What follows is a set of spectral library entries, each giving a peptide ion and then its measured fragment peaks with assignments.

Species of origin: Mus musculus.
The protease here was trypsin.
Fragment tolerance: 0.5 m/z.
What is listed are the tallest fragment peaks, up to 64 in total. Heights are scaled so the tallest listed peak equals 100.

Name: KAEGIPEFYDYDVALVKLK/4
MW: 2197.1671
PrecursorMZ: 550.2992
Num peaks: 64
147.15 16 y1
171.04 9
185.13 12
186.17 9
187.10 9
197.13 11
199.12 19
200.16 10
217.13 15
227.09 35
228.12 16
233.19 10
244.16 10 y4²⁺
245.09 11
251.08 35
258.08 8
260.16 18 y2
279.11 30
283.12 22
284.16 19
311.17 11 b3-H2O
329.16 10 b3
343.19 12
370.27 11 y3-H2O
371.26 12 y3-NH3
374.16 16
386.28 24 b4
388.30 38 y3
389.19 11 y3 isotope
394.16 19
416.20 15
426.12 12
454.25 14
471.28 28 a5
472.23 11
482.20 9
487.38 31 y4
488.28 10 y4 isotope
499.28 100 b5
500.25 40 b5 isotope
501.24 9
525.33 13
557.17 10
600.42 34 y5
601.37 12 y5 isotope
617.26 10
652.30 14
663.86 9 y11²⁺
671.45 56 y6
672.50 22 y6 isotope
725.39 33 b7
726.32 21
728.32 9
737.50 9 y12²⁺
746.29 15
770.54 17 y7
845.41 14
872.42 12 b8
885.56 21 y8
886.53 13 y8 isotope
930.36 15
931.33 15
1048.68 12 y9
1163.74 13 y10
Match confidence: confident

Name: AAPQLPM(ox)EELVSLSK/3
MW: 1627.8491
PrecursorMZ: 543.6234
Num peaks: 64
129.14 25 y1-H2O
147.17 20 y1
159.26 34
175.26 42
183.18 25
185.18 22
198.14 14
200.90 18
225.92 65
226.32 100
227.12 56
234.34 24 y2
241.26 21
245.12 25
259.01 14
260.15 14
298.25 29
310.05 17
339.20 83
347.08 27 y3
368.37 14 b4
371.43 20
372.14 29
380.11 38
383.98 20
389.94 28
416.55 46
424.27 23
434.33 43 y4
436.26 29
437.15 21
439.05 14
471.14 23
490.36 28
491.11 14
495.97 18
533.34 18 y5
552.23 31
555.20 24
567.16 26
574.93 17 y10²⁺
581.30 42
581.76 26
646.57 49 y6
646.95 37
654.45 25
672.34 22
685.80 23
697.26 15
726.41 24
728.11 14
746.64 30
764.53 15
775.20 15
775.63 39 y7
777.54 16
786.19 71
813.34 36
841.32 28
886.30 39
935.61 14
1084.43 17
1097.50 22
1244.54 23
Match confidence: confident

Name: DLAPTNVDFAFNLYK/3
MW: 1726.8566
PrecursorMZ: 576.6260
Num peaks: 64
136.11 12 Imm-Y
141.11 8
147.10 9 y1
159.04 7
169.10 5
171.06 6
181.15 6
183.14 8
185.10 11
186.12 7
199.19 13 b4²⁺
201.10 100 a2
202.12 13
219.12 7
228.10 6
229.09 43 b2
235.17 7
262.09 11
263.14 5
270.11 5
295.17 11
300.14 8 b3
310.13 17 y2
313.18 17
314.15 5
316.12 6
329.20 6
333.12 7
334.08 4
373.24 6
375.01 5
384.15 12
385.14 5
412.18 5
423.23 5 y3
429.21 8
481.27 7
483.32 5
502.26 5
520.30 4 y4-NH3
527.27 15
528.20 5
537.32 13 y4
538.15 6 y4 isotope
542.20 4
555.34 5
594.27 4 b6-H2O
595.26 5 b6-NH3
612.21 5 b6
684.34 14 y5
685.33 10
688.33 17
688.73 4
689.36 7
755.40 20 y6
756.32 8 y6 isotope
815.33 10
816.40 5
902.52 14 y7
903.39 9 y7 isotope
928.42 7
1017.49 17 y8
1018.44 11 y8 isotope
1019.48 8
Match confidence: confident

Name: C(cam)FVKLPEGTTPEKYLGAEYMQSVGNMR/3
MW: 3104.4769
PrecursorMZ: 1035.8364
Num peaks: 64
168.07 10
197.10 11
217.08 10
227.12 18
228.19 23
280.09 46 a2
290.11 10 b2-H2O
308.10 95 b2
309.12 22
355.21 28
379.24 16 a3
407.14 69 b3
408.08 23 b3 isotope
477.14 14 y4
518.28 14 b4-NH3
535.24 22 b4
620.39 10 a5
630.37 18 b5-H2O
631.34 32 b5-NH3 or b17³⁺
648.25 59 b5
648.60 11
649.39 32
663.34 17 y6
791.42 19 y7
874.45 12 b7
922.45 23 y8
987.40 17 y17²⁺
1085.55 23 y9
1086.54 18 y9 isotope
1087.43 13
1116.55 24 y20²⁺ or b10-NH3
1117.65 28
1133.56 11 b10
1134.57 10 b10 isotope
1214.57 26 y10
1215.56 19 y10 isotope
1221.13 16
1229.50 38 y22²⁺
1230.12 100
1230.56 76 b11
1231.23 43
1277.65 11
1285.56 9 y11
1286.06 28 y23²⁺
1286.59 23
1287.07 21
1287.55 14
1342.61 76 y12
1343.59 59 y12 isotope
1344.54 21
1345.59 11
1350.11 13 y24²⁺
1351.08 18
1359.85 12
1373.65 10
1455.69 26 y13
1456.66 43
1457.50 12
1457.85 11
1618.70 24 y14
1619.75 21 y14 isotope
1620.68 23
1972.87 11 y17
1973.88 13 y17 isotope
Match confidence: confident

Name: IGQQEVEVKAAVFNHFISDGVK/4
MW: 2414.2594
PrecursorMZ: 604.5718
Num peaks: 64
147.13 42 y1
169.09 100
170.22 17
171.14 27 b2
173.10 45
186.09 37
197.11 22
201.03 32
240.04 19
258.14 15
303.17 30 y3
314.15 18
375.27 17
414.19 29
414.67 27
468.16 16
505.18 20 y5
538.77 18
542.19 14
544.20 23
545.29 14
554.91 18
558.15 18
582.01 23
589.30 37
601.04 16
618.30 31 y6
645.39 28
654.16 31
660.05 35
660.56 15
668.27 21
668.74 19
674.53 16
678.29 23
687.48 20
694.71 15
700.52 35 b13²⁺
701.41 64
703.28 38 y13²⁺
706.79 30
710.81 15
725.30 16
725.75 29
726.38 21
733.97 21
743.33 15
743.69 15
757.47 22 b14²⁺
758.90 15
765.35 28 y7
766.26 20
766.60 23
766.92 18 y14²⁺
767.45 35
768.38 24
816.93 14 y15²⁺ or b15-H2O²⁺
817.50 15
827.50 24
930.96 22 y17²⁺
980.37 14
1003.49 18
1051.00 16
1163.56 19 y10
Match confidence: confident

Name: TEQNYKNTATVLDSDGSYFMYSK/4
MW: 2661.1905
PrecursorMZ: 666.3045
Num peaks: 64
147.11 27 y1
157.05 14
173.08 45
175.07 16
183.12 12
185.08 25
187.11 14
199.10 10 y3²⁺
201.14 34
203.09 62 a2
216.13 22 y2-H2O
223.07 21
229.13 25
231.13 42 b2
234.13 58 y2
243.11 11
251.05 22
260.14 11
279.11 17
283.10 17
300.08 11
311.13 26
312.11 11
359.24 12 b3
397.15 68 y3
398.10 20 y3 isotope
413.20 11
442.19 10
452.02 10
473.19 12 b4
498.18 11
516.30 12
528.22 62 y4
529.26 34
540.99 18
559.07 14
567.19 18
567.67 25
568.19 11
576.27 13 b10²⁺
608.23 16 a5
616.73 13
618.23 11 b5-H2O
636.28 28 b5
637.25 14 b5 isotope
675.30 100 y5
676.24 37 y5 isotope
676.84 13
838.40 43 y6
839.36 24 y6 isotope
878.41 12 b7
891.46 10
903.55 10
925.39 20 y7
926.44 10 y7 isotope
982.46 35 y8
983.46 16 y8 isotope
1097.39 12 y9
1133.48 25 b20²⁺ or b10-H2O
1134.63 15
1184.47 10 y10
1185.49 12
1281.51 13 y11-H2O or y22²⁺
1299.55 11 y11
Match confidence: confident